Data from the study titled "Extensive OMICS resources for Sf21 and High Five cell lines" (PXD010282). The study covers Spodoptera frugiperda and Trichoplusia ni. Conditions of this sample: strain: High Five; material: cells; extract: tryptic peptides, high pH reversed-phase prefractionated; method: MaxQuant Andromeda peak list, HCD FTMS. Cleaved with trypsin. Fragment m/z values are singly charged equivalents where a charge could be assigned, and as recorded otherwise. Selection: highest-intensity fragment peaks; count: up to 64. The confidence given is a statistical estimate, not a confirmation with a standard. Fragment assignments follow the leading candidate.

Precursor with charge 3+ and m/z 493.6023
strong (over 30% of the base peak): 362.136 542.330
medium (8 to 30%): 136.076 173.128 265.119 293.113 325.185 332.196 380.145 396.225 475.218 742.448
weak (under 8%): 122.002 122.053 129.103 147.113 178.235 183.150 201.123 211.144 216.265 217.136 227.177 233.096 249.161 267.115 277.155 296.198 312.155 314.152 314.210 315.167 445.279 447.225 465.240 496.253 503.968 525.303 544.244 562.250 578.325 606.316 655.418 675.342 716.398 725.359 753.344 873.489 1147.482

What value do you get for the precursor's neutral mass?
First m/z − 1.00728, then × 3: 1477.785 Da.

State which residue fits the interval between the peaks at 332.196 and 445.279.
A difference of 113.083 is observed; it matches leucine or isoleucine (L/I), residue mass 113.084.

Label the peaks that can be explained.
| m/z | ion |
|---|---|
| 147.11 | y1+ +K |
| 332.20 | y3+ +NA |
| 445.28 | y4+ +L |
| 542.33 | y5+ +P |
| 655.42 | y6+ +L |
| 742.45 | y7+ +S |
| 873.49 | y8+ +M |
| 293.11 | b2+ +YE |
| 380.15 | b3+ +S |
| 606.32 | b5+ +IL |
| 129.10 | y1-H2O+ |
| 201.12 | y2-NH3+ |
| 315.17 | y3-NH3+ |
| 525.30 | y5-NH3+ |
| 362.14 | b3-H2O+ |
| 475.22 | b4-H2O+ |
| 265.12 | a2+ |
| 183.15 | internal-LP-CO |
| 211.14 | internal-LP |
| 227.18 | internal-IL |
| 296.20 | internal-SIL-H2O |
| 314.21 | internal-SIL |
| 325.19 | internal-PLN |
| 396.23 | internal-PLNA |
| 136.08 | Imm-Y |

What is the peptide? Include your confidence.
YESILMSLPLNAK (99%)

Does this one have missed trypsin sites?
No site was missed.

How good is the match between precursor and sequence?
Error 0.0 ppm vs. calculated m/z 493.6023.

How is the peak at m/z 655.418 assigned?
m/z 655.418 is due to y6+, that is, the last 6 residues (LPLNAK), charge 1+.